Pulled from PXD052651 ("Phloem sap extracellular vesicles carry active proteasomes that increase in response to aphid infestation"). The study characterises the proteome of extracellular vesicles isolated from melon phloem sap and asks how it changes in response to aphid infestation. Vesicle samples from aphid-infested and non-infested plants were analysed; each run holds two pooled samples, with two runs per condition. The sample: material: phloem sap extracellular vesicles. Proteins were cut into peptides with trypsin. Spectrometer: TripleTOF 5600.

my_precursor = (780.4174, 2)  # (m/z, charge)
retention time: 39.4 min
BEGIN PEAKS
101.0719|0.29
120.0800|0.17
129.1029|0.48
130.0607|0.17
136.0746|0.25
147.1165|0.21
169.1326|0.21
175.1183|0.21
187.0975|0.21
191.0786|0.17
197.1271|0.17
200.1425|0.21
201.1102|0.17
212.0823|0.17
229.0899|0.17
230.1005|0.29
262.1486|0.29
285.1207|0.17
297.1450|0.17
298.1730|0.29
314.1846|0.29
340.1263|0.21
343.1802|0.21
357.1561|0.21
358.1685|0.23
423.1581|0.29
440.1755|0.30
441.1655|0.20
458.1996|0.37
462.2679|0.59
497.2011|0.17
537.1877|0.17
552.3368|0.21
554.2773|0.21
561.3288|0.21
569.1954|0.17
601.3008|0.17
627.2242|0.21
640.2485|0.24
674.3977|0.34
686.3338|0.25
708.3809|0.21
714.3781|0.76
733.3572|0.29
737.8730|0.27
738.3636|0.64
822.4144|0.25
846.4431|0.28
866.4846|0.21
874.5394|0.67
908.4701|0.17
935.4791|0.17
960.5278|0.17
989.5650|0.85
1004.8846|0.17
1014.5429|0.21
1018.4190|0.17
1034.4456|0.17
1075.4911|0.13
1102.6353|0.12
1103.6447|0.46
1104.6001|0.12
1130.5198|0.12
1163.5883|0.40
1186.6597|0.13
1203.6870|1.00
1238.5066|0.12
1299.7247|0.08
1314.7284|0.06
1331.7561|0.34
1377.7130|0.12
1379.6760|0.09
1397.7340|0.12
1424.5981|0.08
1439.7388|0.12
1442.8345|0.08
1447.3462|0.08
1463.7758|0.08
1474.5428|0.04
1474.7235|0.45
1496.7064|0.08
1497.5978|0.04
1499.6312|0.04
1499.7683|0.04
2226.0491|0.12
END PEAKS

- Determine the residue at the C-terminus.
  Arginine, written R.

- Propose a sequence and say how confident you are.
  NNQTIDSLLVSISR - high

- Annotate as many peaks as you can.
  175.12 [y1 +R], 262.15 [y2 +S], 462.27 [y4 +SI], 561.33 [y5 +V], 874.54 [y8 +SLL], 989.57 [y9 +D], 1102.64 [y10 +I], 1203.69 [y11 +T], 1331.76 [y12 +Q], 229.09 [b2 +NN], 357.16 [b3 +Q], 458.20 [b4 +T], 1186.66 [y11-NH3], 1314.73 [y12-NH3], 340.13 [b3-NH3], 441.17 [b4-NH3], 101.07 [imm(Q)]

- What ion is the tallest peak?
  m/z 1203.6870 represents y11, namely the last 11 residues (TIDSLLVSISR), charge 1+.

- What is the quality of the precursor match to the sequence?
  theoretical_mz=780.4230; error=-7.2 ppm.

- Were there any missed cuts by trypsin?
  No site was missed.

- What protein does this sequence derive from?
  protein-disulfide reductase (E6C27_scaffold64G001300, A0A5A7T778), residues 168 to 181; it is shared, with other genes numbering 1.